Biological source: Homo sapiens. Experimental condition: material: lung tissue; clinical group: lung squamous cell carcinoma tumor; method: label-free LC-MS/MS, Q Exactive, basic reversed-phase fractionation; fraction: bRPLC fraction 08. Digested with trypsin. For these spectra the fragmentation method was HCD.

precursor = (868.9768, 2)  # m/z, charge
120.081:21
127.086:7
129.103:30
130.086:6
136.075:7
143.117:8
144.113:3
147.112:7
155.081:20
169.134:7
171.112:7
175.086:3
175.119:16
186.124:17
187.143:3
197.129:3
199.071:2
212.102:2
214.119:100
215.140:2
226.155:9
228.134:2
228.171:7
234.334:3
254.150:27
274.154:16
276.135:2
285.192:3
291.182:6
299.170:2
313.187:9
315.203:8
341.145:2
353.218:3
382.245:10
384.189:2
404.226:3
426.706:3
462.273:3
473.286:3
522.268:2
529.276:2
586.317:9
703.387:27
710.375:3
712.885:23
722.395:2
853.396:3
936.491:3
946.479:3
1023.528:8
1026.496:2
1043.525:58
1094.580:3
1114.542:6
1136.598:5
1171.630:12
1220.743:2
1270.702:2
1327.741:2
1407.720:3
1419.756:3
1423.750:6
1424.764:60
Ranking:
#1 (+43.01)-AVVPGVKPQDWISAAR, probability 99%
Mods: carbamylation on the N-terminus | Chemical formula: C78H125N23O22 | Monoisotopic mass: 1735.9370 Da | Intensity explained: 68% | Cleavages seen: 9 of 15 | Neutral mass: 1735.939 Da | Stretches of unproven order: A1-V2, P4-G5, Q9-D10, W11-I12, S13-A15
Explained peaks:
b2 214.119
y13 1424.764
y9 1043.525
internal-VPG 254.150
y6 703.387
y13²⁺ 712.885
internal-PG 155.081
a2 186.124
y1 175.119
y10 1171.630
internal-PGVK 382.245
b3 313.187
internal-KP 226.155
y10²⁺ 586.317
internal-VP-CO 169.134
internal-PG-CO 127.086
internal-VK 228.171
internal-VVPG 353.218
internal-VP 197.129
y4 404.226
a3 285.192
y8 946.479
y9²⁺ 522.268
y9-NH3 1026.496
y11 1270.702
internal-PQD 341.145